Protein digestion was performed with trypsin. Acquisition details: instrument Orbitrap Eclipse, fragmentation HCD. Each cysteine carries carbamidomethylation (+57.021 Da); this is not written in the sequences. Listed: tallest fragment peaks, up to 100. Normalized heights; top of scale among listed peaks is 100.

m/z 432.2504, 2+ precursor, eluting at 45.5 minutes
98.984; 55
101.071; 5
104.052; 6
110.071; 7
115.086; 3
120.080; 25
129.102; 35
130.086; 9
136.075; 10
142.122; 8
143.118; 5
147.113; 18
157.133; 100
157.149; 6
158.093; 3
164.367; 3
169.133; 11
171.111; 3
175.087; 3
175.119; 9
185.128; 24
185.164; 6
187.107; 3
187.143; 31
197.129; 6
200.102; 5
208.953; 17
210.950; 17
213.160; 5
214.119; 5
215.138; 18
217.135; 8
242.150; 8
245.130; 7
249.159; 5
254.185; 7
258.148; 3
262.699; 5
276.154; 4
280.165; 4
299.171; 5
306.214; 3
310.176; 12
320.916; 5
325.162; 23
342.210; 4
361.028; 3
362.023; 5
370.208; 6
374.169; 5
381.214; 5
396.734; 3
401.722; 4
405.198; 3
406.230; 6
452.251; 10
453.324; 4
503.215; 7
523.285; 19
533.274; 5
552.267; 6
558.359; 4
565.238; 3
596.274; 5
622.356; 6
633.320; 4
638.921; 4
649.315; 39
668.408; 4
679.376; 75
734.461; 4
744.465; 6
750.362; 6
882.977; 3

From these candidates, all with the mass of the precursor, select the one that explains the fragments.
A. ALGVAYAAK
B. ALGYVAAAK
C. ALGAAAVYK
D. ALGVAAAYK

Answer: D
b and y ions that find a matching peak: 8 for A, 6 for B, 7 for C and 10 for D.

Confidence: 99%
Explained peaks:
ion	m/z
y1	147.113
y2	310.176
y3	381.214
y4	452.251
y5	523.285
y6	622.356
y7	679.376
y8^2	396.734
b2	185.128
b3	242.150
y1-18	129.102
y1-17	130.086
a2	157.133
AAA internal	214.119
GVAA internal	299.171
immonium Y	136.075
Likely also present: ITPFEEK, 2+, precursor 432.23. Ions: b2 215.138, y2 276.154, y3 405.198, y4 552.267, y5 649.315, y6 750.362